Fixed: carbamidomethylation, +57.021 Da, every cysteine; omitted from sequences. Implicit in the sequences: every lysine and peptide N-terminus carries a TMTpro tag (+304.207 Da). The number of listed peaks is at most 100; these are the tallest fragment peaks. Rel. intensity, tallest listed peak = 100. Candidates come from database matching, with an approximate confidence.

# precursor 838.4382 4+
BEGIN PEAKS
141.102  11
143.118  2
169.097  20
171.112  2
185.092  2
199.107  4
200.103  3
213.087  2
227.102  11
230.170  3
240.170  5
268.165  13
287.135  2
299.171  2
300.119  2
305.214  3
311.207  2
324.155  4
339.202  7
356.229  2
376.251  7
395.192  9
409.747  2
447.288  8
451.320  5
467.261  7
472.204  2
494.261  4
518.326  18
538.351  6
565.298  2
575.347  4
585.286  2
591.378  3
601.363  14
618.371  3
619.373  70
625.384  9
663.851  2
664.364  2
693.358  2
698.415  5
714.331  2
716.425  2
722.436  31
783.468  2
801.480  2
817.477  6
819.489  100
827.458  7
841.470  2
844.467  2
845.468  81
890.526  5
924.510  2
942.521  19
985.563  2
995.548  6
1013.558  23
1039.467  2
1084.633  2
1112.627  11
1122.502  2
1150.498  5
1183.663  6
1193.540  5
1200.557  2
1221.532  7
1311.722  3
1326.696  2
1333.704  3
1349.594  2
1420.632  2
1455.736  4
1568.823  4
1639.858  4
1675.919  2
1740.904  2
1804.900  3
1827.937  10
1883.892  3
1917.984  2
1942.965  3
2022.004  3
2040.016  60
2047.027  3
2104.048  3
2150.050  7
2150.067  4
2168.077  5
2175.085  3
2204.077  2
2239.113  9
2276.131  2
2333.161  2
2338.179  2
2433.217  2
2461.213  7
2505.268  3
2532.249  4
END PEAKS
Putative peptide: AAATPEPAVAQPDSTALEGATGQAPPSSK with a sodium ion in place of a proton (+21.982 Da); the site is not settled
Estimated confidence: 0.90
From protein: CaM kinase-like vesicle-associated protein (Camkv, Q63092)
Residues: 459-487
Protein's organism: Rattus norvegicus
Measured neutral mass: 3349.724 Da
Explained peaks: {"internal PA-CO": 141.10, "internal AV-CO": 143.12, "internal PA": 169.10, "internal AV": 171.11, "internal PS": 185.09, "internal TP": 199.11, "internal AQ": 200.10, "internal PD": 213.09, "internal PE": 227.10, "internal PAV": 268.17, "internal TGQ": 287.14, "internal VAQ": 299.17, "internal PDS": 300.12, "whole tag": 305.21, "internal PEP": 324.16, "internal PAVA": 339.20, "b(1)": 376.25, "internal PEPA": 395.19, "b(2)": 447.29, "y(1)": 451.32, "internal PAVAQ": 467.26, "internal PDSTA": 472.20, "internal PEPAV": 494.26, "b(3)": 518.33, "y(2)": 538.35, "internal PEPAVA": 565.30, "internal PDSTAL": 585.29, "a(4)": 591.38, "b(4)-H2O": 601.36, "b(4)": 619.37, "y(3)": 625.38, "b(5)-H2O": 698.42, "b(5)": 716.43, "y(4)": 722.44, "y(5)-H2O": 801.48, "a(6)": 817.48, "y(5)": 819.49, "b(6)-H2O": 827.46, "b(6)": 845.47, "y(6)": 890.53, "b(7)-H2O": 924.51, "b(7)": 942.52, "a(8)": 985.56, "b(8)-H2O": 995.55, "b(8)": 1013.56, "a(9)": 1084.63, "b(9)": 1112.63, "b(10)": 1183.66, "b(11)": 1311.72, "y(12)": 1455.74, "y(13)": 1568.82, "y(14)": 1639.86, "y(15)": 1740.90, "y(16)": 1827.94, "y(17)": 1942.97, "y(18)-H2O": 2022.00, "y(18)": 2040.02, "b(18)": 2047.03, "b(19)": 2104.05, "y(19)-H2O": 2150.07, "y(19)": 2168.08, "b(20)": 2175.09, "y(20)": 2239.11, "b(21)": 2276.13, "b(22)": 2333.16, "y(21)": 2338.18, "a(23)": 2433.22, "b(23)": 2461.21, "b(24)": 2532.25}

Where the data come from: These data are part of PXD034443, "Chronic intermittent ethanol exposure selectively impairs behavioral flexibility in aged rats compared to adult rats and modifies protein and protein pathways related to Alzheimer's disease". Organism of origin: Rattus norvegicus. The protease used was trypsin. These spectra were measured on Q Exactive HF.